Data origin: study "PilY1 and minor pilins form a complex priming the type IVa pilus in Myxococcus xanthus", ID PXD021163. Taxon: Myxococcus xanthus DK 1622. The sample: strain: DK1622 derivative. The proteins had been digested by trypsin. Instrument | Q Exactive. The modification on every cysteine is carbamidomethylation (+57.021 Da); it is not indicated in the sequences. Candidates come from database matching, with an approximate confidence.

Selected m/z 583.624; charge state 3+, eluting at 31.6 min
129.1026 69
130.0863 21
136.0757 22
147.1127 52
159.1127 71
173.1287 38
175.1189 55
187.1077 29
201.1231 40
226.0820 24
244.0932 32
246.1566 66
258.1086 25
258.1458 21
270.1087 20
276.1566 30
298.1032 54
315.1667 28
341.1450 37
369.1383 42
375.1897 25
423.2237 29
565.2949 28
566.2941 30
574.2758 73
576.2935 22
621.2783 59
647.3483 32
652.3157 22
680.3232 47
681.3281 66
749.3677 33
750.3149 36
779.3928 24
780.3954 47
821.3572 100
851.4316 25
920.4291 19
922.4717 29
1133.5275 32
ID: LSTAVQQTVAEGQCTR (strong)
Modified residues: only the fixed ones; Calculated mass: 1747.8523 Da; Matched intensity: 27%; Bond coverage: 6 of 15; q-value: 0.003; Source protein: 3-isopropylmalate dehydrogenase (MXAN_1283, Q1DCT3); Precursor neutral mass: 1747.850 Da; Residues whose order the peaks leave open: L1-S2, T3-T8, G12-T15
Peak assignments:
- a2, 173.1287
- y1, 175.1189
- b2, 201.1231
- internal AEG, 258.1086
- y5, 621.2783
- y12-17^2+, 680.3232
- y6, 750.3149
- y7, 821.3572
- y8, 920.4291